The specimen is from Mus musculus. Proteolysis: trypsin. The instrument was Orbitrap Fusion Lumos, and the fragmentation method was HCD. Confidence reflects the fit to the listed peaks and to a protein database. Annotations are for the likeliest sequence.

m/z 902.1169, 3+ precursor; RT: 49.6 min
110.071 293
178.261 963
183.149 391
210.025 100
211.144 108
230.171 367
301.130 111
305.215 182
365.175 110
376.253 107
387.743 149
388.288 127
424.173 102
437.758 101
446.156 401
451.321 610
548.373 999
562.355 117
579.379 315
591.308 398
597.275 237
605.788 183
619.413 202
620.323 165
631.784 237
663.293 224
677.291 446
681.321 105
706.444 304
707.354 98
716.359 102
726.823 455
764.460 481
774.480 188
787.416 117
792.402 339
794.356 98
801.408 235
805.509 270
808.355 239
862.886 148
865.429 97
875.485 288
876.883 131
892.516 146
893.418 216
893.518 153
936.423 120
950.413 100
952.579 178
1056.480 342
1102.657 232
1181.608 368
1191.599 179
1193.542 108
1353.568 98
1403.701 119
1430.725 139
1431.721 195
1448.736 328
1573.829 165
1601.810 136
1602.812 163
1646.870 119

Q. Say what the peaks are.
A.
imm. H	110.071
tag ion	305.215
b1	376.253
y1	451.321
y2	548.373
b8++	597.275
y3	619.413
b3	620.323
b9++	677.291
y4	706.444
b4	707.354
b10++	726.823
y5	805.509
b11++	808.355
a6	865.429
b12++	876.883
b6	893.418
b13++	950.413
y6	952.579
b7	1056.480
b8	1193.542
b9	1353.568

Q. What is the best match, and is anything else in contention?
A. (tmtpro)-AEDSGEYHC(cam)VYHFVSAPK(tmtpro)
Reliability: 0.99

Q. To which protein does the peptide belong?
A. Neuroplastin (Nptn, P97300), residues 209 to 226.

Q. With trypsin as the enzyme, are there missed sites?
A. No missed cleavages.

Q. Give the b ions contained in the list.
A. b1, b3, b4, b6, b7, b8, b9, b10, b11, b12 and b13.